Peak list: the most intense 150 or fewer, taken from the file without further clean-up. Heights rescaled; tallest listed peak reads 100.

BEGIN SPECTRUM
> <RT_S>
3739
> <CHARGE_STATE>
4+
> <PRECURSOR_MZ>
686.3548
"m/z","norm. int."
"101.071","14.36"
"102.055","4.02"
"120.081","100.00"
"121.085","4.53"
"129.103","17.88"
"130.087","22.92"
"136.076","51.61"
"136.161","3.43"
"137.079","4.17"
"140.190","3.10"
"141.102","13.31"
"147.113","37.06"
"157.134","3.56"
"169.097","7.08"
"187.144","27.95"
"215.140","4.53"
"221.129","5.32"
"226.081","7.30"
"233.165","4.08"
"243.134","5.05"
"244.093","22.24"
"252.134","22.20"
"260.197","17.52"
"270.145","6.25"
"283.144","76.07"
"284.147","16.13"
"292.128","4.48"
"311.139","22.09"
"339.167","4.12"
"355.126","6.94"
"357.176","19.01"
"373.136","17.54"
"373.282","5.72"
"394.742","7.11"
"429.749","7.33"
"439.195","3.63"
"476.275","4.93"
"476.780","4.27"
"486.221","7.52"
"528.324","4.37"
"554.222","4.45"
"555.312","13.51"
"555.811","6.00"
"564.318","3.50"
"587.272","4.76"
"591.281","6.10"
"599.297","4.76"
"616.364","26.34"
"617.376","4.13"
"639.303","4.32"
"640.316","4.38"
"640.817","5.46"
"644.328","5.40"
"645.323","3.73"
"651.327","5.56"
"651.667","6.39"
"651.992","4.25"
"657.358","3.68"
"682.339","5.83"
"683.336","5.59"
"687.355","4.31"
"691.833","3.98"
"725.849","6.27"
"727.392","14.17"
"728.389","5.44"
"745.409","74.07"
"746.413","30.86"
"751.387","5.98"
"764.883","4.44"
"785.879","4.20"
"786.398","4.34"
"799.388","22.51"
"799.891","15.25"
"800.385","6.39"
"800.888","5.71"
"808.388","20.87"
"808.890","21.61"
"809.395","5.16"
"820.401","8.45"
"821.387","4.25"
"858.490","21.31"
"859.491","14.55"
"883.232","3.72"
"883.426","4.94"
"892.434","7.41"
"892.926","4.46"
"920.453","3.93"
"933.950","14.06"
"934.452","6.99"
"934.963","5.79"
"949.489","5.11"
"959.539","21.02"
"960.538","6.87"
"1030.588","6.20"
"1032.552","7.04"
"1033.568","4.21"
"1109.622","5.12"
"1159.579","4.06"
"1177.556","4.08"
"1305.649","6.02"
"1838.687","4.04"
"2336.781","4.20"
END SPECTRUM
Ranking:
1. FYQDLKDRDVTFSPATIENELIK (99%)
Elemental formula: C124H192N30O40; Precursor error: -0.4 ppm; Matched intensity: 82%
What each peak is:
- imm(Q), 101.07
- imm(E), 102.06
- imm(F), 120.08
- imm(F) iso1, 121.09
- y1-H2O, 129.10
- y1-NH3, 130.09
- imm(Y), 136.08
- imm(Y) iso1, 137.08
- internal PA-CO, 141.10
- y1, 147.11
- internal PA, 169.10
- y3++, 187.14
- internal TI, 215.14
- internal IE, 243.13
- internal QD, 244.09
- internal PAT-H2O, 252.13
- y2, 260.20
- internal PAT, 270.15
- a2, 283.14
- a2 iso1, 284.15
- internal YQ, 292.13
- b2, 311.14
- internal ENE-H2O, 355.13
- internal QDL, 357.18
- internal ENE, 373.14
- y3, 373.28
- y7++, 429.75
- b3, 439.20
- internal IENE, 486.22
- b4, 554.22
- y10-H2O++, 555.31
- y10-H2O++ iso1, 555.81
- y10++, 564.32
- b9++, 591.28
- y5, 616.36
- b10++, 640.82
- b11-H2O++, 682.34
- y6-H2O, 727.39
- y6, 745.41
- y6 iso1, 746.41
- b12++, 764.88
- b13-H2O++, 799.39
- b13-H2O++ iso1, 799.89
- b13-H2O++ iso2, 800.39
- b13-H2O++ iso3, 800.89
- b13++, 808.39
- b13++ iso1, 808.89
- b13++ iso2, 809.40
- y7, 858.49
- y7 iso1, 859.49
- b15-H2O++, 883.43
- b15++, 892.43
- b16-H2O++, 933.95
- b16-H2O++ iso1, 934.45
- y8, 959.54
- y8 iso1, 960.54
- y9, 1030.59
- y10-H2O, 1109.62

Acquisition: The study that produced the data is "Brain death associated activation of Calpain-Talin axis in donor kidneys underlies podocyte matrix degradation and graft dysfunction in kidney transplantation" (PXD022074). Origin (species): Homo sapiens. Sample details: run type: fraction series; material: kidney cortex biopsy, pooled; fraction: gel slice 21. Protease: trypsin. The instrument was Q Exactive HF.